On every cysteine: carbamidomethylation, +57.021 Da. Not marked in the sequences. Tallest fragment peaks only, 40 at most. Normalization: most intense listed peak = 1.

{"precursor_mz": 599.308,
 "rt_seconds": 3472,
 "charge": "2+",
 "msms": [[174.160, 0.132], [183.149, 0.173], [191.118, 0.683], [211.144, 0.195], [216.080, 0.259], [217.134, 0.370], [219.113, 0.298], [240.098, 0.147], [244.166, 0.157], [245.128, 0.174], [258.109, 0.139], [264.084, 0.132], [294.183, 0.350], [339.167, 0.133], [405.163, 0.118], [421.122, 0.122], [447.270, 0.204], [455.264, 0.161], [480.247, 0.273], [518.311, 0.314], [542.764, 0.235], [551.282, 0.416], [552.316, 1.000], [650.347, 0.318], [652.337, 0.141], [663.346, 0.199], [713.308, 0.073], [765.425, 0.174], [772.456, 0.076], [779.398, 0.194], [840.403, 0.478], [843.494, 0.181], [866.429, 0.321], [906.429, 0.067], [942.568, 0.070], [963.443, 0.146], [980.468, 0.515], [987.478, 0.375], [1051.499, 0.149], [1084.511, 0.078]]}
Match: LPFCQPPGGPK
Posterior probability: 99%
Close rivals: none
Modifications: only the fixed ones
Calculated monoisotopic mass: 1196.6012 Da
Intensity explained: 33%
Bond coverage: 7 of 10
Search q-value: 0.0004
From protein: Transmembrane 9 superfamily member (THAPSDRAFT_24735, B8CBW0)
Neutral mass: 1196.601 Da
Order taken from the database: F3-Q5
Peak annotations: a(2) (183.149); b(2) (211.144); y(2) (244.166); y(5) (455.264); y(10)(2+) (542.764); y(6) (552.316); y(7)-NH3 (663.346); b(7) (840.403); y(9) (987.478); b(10) (1051.499); y(10) (1084.511)
Further peaks fit a co-eluting peptide: FANSEVAGEFK, charge 2, m/z 599.79; its peaks: b(2) (219.113); y(2) (294.183); y(4) (480.247); y(5) (551.282); y(6) (650.347); y(7) (779.398); y(8) (866.429); y(9) (980.468)

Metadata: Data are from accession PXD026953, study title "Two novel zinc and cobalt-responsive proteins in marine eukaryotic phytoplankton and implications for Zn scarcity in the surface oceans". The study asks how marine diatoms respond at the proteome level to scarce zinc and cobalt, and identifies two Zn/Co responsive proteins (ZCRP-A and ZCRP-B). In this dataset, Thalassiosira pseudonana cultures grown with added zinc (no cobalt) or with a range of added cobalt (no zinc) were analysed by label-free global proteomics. Sample details: organism: Thalassiosira pseudonana; strain: CCMP1335; material: whole cells; treatment: cobalt added (no zinc); time: log phase; medium: EDTA-buffered trace metal seawater medium. Proteins were subjected to digestion with trypsin. Data were collected on Q Exactive.